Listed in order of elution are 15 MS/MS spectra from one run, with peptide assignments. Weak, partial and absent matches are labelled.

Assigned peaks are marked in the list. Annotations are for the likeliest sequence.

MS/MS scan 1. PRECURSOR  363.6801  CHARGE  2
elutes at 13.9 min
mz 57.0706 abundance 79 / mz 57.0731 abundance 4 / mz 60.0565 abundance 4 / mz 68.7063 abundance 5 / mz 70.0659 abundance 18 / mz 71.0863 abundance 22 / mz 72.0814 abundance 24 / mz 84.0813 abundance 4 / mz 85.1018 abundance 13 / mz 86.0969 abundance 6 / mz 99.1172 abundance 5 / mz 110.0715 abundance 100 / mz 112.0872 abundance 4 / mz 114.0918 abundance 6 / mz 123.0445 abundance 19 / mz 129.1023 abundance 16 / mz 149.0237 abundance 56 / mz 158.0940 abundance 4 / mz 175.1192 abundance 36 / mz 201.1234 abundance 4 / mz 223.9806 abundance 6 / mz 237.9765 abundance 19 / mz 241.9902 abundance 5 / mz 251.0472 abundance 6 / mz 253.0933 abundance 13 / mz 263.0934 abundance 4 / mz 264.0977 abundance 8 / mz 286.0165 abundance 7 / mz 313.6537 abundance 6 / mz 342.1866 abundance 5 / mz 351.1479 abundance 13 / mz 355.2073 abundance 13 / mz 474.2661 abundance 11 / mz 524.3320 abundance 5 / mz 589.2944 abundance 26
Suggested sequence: unidentified
Precursor neutral mass: 725.346 Da

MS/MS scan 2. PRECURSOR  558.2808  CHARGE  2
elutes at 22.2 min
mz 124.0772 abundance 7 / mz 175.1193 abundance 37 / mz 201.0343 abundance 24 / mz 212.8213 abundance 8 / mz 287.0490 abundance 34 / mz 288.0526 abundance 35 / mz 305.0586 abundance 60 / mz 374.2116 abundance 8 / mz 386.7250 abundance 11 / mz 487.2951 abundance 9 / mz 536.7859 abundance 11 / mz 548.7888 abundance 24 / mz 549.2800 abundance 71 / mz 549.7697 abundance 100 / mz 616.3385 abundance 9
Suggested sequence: none found
Precursor neutral mass: 1114.547 Da

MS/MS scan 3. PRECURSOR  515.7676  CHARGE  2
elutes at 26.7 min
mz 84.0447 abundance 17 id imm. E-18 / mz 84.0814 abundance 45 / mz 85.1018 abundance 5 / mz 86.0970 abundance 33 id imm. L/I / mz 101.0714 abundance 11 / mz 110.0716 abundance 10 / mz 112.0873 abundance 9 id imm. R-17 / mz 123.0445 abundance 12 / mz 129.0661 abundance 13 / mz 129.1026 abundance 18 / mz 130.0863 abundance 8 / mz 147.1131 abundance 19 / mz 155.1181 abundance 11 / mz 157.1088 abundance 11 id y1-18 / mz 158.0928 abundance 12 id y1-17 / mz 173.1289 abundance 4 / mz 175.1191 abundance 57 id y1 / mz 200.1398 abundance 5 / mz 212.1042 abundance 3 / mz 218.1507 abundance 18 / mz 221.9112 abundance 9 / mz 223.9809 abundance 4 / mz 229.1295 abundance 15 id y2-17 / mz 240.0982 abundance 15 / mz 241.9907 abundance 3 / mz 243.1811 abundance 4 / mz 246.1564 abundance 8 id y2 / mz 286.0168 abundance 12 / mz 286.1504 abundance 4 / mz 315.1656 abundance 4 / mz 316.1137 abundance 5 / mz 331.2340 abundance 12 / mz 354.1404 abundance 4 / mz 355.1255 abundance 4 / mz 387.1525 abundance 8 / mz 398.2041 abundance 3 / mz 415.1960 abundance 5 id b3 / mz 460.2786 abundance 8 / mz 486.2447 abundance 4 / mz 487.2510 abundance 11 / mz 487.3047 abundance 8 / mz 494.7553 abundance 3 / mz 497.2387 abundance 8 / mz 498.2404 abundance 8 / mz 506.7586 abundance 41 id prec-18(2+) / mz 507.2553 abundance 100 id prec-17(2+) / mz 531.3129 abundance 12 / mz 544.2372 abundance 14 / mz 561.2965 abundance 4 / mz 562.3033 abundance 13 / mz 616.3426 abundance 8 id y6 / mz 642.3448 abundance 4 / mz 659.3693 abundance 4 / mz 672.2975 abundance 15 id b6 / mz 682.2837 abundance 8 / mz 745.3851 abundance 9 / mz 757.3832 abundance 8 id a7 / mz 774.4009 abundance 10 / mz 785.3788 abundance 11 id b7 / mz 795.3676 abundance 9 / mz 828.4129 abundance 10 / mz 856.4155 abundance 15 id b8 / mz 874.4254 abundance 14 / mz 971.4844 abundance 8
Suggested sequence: EERDAALAR (40%)
Precursor neutral mass: 1029.521 Da

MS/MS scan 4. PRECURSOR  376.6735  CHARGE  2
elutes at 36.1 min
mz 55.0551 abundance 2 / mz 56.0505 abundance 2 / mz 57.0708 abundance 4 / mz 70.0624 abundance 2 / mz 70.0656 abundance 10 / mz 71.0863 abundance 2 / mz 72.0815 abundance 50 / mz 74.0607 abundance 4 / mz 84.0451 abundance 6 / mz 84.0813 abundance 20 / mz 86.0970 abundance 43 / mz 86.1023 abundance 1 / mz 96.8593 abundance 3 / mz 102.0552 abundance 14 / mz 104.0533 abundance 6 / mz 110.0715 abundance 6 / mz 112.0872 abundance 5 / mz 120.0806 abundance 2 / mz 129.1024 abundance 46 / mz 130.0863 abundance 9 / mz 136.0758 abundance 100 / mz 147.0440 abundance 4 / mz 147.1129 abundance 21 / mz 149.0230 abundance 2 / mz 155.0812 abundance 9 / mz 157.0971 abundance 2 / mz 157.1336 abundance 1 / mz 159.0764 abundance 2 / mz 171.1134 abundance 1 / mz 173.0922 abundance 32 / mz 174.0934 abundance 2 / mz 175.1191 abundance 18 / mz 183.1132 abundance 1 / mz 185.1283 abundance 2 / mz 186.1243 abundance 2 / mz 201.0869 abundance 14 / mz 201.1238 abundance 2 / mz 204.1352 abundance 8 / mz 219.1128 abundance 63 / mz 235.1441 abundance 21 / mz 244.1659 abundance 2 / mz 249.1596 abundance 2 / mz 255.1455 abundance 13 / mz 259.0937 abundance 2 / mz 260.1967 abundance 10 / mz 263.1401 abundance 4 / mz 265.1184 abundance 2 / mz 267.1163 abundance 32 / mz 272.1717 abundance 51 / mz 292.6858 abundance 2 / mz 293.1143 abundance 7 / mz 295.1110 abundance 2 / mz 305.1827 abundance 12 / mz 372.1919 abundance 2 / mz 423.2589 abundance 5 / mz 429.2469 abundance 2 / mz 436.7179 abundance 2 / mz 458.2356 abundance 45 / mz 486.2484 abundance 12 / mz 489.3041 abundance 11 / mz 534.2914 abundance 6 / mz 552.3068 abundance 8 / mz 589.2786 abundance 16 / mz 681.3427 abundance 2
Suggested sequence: unassigned
Precursor neutral mass: 751.332 Da

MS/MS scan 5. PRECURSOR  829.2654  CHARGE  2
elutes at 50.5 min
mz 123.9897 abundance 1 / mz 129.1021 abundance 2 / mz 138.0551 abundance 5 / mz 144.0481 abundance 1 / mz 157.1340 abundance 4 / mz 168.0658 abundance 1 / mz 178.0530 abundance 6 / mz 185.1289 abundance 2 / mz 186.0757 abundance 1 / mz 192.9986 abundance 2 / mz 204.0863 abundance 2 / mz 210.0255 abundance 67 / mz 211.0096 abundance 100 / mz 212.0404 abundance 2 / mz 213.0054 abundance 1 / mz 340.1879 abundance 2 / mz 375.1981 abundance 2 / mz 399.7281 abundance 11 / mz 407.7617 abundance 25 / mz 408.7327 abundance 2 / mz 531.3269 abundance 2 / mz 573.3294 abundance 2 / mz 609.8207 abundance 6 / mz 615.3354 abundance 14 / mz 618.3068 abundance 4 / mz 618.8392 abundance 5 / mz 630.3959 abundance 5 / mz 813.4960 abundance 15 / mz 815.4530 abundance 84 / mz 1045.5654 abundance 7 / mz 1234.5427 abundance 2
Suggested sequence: no reliable match
Precursor neutral mass: 1656.516 Da

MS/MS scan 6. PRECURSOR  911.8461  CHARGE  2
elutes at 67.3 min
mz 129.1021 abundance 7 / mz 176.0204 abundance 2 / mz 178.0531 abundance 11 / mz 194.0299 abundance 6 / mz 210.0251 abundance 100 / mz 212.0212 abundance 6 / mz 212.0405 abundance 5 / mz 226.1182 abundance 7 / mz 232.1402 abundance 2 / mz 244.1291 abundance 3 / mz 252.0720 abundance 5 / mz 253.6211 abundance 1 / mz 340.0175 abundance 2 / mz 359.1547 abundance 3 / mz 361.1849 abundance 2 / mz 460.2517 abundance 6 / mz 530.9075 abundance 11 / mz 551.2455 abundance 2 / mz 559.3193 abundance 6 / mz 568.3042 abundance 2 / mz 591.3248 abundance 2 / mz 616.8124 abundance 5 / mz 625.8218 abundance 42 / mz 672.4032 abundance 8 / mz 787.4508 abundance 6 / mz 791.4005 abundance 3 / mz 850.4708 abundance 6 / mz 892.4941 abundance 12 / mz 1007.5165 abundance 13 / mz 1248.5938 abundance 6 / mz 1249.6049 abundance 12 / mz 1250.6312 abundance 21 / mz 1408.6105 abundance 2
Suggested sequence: no confident match
Precursor neutral mass: 1821.678 Da

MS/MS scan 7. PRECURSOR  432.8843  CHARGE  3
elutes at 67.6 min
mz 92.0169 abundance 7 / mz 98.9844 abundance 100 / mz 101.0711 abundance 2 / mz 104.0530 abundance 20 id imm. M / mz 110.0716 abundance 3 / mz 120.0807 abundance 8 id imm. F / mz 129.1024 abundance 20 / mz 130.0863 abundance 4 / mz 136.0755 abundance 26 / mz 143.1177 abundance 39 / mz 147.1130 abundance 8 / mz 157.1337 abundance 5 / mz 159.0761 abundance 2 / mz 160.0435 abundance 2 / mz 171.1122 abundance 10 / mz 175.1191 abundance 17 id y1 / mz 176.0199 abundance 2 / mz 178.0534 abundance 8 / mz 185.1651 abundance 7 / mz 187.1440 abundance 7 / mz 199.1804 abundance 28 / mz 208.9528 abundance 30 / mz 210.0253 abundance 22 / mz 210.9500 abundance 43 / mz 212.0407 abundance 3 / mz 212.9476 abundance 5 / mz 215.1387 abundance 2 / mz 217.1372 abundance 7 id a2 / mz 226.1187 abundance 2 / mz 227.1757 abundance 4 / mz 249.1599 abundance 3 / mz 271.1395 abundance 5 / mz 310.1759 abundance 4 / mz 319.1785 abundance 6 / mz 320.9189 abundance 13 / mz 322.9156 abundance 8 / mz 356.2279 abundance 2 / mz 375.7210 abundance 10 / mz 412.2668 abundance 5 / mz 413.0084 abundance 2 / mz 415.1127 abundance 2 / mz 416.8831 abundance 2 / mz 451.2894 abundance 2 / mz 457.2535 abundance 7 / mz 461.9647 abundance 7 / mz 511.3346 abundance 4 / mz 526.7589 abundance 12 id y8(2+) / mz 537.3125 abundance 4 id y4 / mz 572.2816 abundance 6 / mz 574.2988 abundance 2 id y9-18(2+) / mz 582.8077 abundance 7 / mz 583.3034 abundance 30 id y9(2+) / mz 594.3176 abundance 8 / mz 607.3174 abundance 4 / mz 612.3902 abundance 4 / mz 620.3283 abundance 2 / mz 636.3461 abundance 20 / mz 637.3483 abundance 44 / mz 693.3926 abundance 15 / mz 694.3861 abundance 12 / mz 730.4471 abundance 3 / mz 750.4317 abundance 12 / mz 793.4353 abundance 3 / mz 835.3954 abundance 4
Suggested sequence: MLERDDFSKR (70%)
Precursor neutral mass: 1295.631 Da

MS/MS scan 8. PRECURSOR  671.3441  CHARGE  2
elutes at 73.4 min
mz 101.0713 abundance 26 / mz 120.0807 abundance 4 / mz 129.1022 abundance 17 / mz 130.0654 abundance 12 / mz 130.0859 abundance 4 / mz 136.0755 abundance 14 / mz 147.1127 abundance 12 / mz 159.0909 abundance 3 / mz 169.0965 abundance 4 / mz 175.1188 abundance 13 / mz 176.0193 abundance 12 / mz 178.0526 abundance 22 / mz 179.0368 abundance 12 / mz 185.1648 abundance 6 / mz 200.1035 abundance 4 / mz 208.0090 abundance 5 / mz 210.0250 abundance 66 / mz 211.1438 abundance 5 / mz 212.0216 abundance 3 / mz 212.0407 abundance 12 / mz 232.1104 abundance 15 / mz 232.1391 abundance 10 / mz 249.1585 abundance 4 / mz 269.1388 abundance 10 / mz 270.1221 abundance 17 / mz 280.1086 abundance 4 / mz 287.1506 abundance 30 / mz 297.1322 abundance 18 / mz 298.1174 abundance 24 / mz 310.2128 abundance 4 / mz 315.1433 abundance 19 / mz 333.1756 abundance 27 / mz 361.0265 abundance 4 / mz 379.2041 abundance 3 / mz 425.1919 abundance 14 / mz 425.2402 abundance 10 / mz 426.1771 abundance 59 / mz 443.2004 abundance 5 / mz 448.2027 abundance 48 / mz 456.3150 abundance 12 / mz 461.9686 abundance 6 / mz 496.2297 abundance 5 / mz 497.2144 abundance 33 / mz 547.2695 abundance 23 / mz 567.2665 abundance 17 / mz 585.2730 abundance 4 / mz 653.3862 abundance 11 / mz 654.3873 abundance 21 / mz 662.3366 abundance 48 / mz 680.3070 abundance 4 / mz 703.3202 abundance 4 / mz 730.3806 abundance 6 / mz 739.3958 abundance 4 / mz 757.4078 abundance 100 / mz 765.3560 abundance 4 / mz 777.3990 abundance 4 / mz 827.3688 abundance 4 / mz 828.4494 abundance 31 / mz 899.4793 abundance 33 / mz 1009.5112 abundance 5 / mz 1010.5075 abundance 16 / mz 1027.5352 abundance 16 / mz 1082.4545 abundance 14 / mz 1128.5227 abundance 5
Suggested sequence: unassigned
Precursor neutral mass: 1340.674 Da

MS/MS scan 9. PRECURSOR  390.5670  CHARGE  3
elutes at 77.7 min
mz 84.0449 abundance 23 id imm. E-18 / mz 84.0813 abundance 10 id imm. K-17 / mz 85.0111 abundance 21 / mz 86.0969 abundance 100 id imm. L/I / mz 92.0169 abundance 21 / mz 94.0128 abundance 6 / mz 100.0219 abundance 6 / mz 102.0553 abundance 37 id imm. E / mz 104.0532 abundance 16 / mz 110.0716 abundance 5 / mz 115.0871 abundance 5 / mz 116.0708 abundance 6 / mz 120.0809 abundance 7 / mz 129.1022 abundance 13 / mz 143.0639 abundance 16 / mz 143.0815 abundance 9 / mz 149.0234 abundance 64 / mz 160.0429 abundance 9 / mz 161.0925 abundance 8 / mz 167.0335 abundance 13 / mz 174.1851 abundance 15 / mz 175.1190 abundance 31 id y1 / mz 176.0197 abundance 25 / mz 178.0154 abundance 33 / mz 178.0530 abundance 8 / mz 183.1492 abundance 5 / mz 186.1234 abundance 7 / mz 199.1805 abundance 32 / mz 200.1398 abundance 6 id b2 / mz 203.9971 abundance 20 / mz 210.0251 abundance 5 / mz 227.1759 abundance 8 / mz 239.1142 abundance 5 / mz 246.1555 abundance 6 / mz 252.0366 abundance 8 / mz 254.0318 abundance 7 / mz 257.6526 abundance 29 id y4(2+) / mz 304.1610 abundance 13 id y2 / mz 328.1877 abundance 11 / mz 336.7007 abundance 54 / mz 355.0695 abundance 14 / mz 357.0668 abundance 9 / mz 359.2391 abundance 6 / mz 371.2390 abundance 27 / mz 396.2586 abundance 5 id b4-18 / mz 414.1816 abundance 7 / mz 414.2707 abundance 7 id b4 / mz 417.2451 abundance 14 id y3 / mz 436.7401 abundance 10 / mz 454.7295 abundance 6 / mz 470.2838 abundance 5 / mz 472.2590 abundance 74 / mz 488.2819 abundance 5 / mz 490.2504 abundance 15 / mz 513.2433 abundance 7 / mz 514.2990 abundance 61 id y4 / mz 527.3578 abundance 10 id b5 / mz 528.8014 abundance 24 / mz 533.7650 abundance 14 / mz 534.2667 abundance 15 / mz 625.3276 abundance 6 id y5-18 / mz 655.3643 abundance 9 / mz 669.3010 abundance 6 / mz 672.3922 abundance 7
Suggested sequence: AKITLEPLER (90%)
Bonds covered: 7 of 9; Precursor neutral mass: 1168.679 Da; Residues the ladder does not order: A1-K2, I3-T4

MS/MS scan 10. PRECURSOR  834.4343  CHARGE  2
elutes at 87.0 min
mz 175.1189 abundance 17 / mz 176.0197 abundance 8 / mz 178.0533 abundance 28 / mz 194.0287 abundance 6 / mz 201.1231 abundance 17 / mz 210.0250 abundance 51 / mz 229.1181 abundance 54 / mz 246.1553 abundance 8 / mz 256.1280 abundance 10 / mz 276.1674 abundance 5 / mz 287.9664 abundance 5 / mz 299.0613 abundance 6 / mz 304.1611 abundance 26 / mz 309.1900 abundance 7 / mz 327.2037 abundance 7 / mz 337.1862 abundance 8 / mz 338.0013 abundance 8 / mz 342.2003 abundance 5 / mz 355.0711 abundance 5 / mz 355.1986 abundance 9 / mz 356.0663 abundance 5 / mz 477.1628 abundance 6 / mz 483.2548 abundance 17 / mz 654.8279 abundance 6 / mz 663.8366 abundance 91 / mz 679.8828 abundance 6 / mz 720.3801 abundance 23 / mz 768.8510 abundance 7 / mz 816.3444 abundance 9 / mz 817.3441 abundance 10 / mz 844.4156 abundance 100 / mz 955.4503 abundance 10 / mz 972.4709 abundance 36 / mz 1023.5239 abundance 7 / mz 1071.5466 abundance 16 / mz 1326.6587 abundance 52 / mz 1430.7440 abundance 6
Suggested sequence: unassigned
Precursor neutral mass: 1666.854 Da

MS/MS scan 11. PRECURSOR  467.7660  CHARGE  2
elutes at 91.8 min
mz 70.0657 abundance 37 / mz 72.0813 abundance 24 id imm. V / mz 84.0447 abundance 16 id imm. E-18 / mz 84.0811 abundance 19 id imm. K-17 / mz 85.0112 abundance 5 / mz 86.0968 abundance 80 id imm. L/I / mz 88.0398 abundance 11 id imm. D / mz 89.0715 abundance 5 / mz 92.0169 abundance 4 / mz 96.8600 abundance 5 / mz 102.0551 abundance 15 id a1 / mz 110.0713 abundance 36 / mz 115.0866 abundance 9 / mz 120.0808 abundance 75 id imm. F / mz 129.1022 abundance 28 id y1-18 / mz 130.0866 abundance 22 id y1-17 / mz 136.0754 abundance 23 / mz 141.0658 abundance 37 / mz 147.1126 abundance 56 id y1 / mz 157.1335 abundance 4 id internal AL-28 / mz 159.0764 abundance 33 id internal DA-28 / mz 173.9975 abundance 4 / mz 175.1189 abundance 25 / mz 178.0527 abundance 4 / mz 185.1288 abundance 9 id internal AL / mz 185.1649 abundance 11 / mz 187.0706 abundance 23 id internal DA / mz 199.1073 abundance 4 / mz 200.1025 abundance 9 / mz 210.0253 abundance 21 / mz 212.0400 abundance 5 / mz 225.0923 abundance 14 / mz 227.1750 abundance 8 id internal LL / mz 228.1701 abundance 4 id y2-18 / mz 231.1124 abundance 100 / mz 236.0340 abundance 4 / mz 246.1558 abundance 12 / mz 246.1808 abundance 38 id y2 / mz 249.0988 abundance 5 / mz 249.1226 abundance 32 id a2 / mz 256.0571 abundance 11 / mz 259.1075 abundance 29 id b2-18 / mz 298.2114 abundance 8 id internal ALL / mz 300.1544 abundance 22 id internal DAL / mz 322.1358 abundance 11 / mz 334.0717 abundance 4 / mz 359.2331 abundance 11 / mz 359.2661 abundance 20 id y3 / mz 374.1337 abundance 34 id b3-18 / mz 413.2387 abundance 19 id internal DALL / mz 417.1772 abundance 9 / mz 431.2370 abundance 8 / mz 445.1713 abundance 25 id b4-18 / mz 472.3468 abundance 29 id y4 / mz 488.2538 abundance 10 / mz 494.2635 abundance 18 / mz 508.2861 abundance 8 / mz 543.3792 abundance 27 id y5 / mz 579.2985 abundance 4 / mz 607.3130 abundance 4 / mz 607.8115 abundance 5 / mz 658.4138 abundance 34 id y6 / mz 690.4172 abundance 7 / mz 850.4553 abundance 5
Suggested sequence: EFDALLVK (98%)
Bonds covered: 6 of 7; Precursor neutral mass: 933.517 Da; Residues the ladder does not order: E1-F2

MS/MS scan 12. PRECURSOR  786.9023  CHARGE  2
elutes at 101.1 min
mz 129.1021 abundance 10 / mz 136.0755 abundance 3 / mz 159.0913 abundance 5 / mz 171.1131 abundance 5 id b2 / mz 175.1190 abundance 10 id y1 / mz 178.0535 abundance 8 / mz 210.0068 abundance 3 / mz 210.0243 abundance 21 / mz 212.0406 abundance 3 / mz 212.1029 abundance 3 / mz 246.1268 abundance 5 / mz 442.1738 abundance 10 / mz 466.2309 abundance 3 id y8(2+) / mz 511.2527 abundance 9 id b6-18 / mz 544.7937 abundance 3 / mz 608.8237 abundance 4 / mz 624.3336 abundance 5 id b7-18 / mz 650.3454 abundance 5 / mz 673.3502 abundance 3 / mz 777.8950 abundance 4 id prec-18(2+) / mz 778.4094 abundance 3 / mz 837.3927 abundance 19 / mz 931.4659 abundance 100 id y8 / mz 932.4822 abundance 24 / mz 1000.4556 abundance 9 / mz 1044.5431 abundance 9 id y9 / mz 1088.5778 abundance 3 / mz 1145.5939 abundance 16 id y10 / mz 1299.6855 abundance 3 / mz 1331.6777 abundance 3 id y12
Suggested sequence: LGAGETIPQMEASLR (90%)
Bonds covered: 6 of 14; Precursor neutral mass: 1571.790 Da; Residues the ladder does not order: L1-G2, G4-E5, P8-L14

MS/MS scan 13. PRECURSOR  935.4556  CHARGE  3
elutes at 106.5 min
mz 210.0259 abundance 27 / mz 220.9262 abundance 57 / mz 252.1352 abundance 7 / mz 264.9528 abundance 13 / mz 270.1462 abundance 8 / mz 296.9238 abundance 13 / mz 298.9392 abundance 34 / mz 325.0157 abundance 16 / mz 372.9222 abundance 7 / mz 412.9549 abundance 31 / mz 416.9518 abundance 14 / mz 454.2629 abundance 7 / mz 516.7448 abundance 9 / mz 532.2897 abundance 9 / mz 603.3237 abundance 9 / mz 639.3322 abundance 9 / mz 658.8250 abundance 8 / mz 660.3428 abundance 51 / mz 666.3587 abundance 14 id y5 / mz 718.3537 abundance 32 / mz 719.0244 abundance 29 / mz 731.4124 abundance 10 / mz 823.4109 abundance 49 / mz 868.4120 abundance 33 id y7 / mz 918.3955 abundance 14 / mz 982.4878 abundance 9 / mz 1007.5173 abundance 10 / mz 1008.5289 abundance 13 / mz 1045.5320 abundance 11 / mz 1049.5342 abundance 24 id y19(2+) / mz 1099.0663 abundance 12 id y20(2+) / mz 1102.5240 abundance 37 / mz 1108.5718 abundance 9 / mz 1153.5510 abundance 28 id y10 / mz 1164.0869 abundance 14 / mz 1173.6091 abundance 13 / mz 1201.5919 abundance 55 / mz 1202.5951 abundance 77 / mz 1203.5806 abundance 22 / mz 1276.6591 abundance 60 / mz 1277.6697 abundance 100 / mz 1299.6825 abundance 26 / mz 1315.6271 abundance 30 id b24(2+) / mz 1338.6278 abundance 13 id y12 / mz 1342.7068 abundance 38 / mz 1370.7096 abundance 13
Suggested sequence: EGEYEVPRPQPLANAGDISDYSLQR (85%)
Bonds covered: 7 of 24; Precursor neutral mass: 2803.345 Da; Residues the ladder does not order: E1-E5, P7-A13, N14-A15, G16-I18, S19-D20, Y21-Q24

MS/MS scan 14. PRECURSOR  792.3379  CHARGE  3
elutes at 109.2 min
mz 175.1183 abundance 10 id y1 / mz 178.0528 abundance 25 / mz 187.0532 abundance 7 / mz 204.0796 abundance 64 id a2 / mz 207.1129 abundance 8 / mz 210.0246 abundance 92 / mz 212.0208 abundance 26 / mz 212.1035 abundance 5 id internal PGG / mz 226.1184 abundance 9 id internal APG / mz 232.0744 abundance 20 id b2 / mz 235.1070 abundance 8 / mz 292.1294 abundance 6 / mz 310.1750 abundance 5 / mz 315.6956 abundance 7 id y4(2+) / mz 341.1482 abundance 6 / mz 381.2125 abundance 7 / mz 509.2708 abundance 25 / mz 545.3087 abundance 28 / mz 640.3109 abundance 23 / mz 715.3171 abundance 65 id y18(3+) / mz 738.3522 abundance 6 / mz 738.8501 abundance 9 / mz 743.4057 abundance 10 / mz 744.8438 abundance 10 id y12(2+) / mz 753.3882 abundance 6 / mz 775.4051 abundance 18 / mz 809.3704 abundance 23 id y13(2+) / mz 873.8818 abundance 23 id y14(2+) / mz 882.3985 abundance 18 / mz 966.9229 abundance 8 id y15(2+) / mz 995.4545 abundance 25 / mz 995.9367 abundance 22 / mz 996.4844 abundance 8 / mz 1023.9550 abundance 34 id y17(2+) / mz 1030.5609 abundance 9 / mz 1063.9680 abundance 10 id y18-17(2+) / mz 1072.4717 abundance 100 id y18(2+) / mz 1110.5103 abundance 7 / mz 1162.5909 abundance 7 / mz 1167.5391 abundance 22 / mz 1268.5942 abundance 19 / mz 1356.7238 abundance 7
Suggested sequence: C[Carbamidomethyl]APGGWEENQGEEDADRWLR (90%)
Bonds covered: 8 of 19; Precursor neutral mass: 2373.992 Da; Residues the ladder does not order: C1-A2, N9-D16, R17-L19
Probably mixed in: YAGSFGAIDPQTGDGGQLMGAAYK, 3+, precursor 792.37. Ions: b2 235.1070, b3 292.1294, y2 310.1750, y3 381.2125, y5 509.2708, y6 640.3109, b9 882.3985, y12 1167.5391, y13 1268.5942

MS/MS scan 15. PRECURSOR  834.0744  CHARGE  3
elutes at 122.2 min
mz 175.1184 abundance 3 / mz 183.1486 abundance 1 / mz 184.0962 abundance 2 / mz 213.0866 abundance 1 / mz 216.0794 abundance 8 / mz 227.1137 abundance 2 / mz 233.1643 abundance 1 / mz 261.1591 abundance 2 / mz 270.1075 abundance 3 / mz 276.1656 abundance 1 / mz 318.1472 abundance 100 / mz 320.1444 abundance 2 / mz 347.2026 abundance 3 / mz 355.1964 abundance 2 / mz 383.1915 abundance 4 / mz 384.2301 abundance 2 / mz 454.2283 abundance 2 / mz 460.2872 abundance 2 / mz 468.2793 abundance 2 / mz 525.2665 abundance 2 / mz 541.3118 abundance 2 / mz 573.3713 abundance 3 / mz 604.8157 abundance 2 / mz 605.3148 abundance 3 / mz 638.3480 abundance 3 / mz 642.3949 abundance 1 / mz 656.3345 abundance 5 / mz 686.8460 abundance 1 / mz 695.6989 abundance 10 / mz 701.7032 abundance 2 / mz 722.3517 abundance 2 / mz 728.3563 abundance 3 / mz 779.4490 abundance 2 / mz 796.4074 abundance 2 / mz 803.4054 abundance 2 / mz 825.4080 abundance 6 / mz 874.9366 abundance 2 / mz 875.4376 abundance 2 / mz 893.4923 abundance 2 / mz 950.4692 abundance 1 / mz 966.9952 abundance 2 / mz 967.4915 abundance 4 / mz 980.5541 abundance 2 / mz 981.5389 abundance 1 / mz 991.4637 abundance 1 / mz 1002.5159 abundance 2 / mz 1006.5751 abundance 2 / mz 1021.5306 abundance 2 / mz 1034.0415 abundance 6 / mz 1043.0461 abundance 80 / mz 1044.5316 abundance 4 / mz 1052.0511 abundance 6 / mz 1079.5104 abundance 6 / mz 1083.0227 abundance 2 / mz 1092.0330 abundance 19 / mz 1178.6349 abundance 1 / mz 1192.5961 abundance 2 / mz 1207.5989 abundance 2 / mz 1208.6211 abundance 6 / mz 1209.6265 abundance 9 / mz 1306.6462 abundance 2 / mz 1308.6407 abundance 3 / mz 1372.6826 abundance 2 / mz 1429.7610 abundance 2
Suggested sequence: no reliable match
Precursor neutral mass: 2499.201 Da
A peptide near this m/z would explain some peaks: LPDGLAALSAAFYPSAKPLSTEAAH, 3+, precursor 833.44. Ions: y2 227.1137, b4 383.1915, b7 638.3480, y7 728.3563, y8 825.4080, y12 1208.6211

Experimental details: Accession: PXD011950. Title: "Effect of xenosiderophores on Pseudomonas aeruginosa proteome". Source organism: Pseudomonas aeruginosa PAO1. Conditions of this sample: strain: PAO1; material: cell lysate; medium: iron-starvation medium. The peptides come from proteins digested with trypsin. Note that the instrument was Q Exactive.